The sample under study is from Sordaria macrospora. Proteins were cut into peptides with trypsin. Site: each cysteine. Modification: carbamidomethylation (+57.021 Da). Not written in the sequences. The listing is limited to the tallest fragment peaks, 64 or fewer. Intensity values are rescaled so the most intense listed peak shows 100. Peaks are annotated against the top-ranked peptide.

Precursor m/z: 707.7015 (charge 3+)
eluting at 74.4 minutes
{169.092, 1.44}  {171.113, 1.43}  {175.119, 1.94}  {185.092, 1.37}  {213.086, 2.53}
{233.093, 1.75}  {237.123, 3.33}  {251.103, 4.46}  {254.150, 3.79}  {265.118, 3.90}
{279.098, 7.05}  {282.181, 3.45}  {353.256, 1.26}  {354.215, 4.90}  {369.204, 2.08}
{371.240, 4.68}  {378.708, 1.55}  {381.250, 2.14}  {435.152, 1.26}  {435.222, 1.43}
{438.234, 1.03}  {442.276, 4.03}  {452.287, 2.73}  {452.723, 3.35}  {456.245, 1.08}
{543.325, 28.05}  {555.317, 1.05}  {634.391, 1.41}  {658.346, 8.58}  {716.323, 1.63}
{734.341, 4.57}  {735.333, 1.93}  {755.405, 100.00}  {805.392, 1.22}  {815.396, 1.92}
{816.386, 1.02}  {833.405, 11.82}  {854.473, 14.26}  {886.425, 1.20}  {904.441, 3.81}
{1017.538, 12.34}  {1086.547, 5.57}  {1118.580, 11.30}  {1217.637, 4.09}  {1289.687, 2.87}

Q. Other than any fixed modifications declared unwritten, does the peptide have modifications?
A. No.

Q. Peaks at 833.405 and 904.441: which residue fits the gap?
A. The match is alanine (A): gap 71.036, residue mass 71.037.

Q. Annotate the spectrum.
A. y1 +R (175.119), y3 +PV (371.240), y4 +A (442.276), y5 +T (543.325), y6 +D (658.346), y7 +P (755.405), y8 +V (854.473), y9 +Y (1017.538), y10 +T (1118.580), b2 +YD (279.098), b7 (734.341), b8 +V (833.405), b9 +A (904.441), y3-NH3 (354.215), y7-H2O++ (369.204), b4-H2O (435.152), b7-H2O (716.323), b8-H2O (815.396), b9-H2O (886.425), b11-H2O (1086.547), a2 (251.103), int. VA (171.113), int. SP (185.092), int. PD (213.086), int. TY-CO (237.123), int. TY (265.118), int. PAL (282.181), int. PALV (381.250), int. AVTY (435.222), int. PALVA (452.287)

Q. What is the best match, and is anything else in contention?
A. {"YDSSPALVAVTYVPDTAPVR": 0.99}

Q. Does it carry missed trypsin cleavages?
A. There are none.

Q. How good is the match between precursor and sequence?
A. From the calculated m/z, 707.7003, an error of +1.7 ppm follows.

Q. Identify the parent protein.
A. Twinfilin (SMACR_05307, A0A8S8ZSN1), residues 79 to 98.

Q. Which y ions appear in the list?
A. y1, y3, y4, y5, y6, y7, y8, y9 and y10.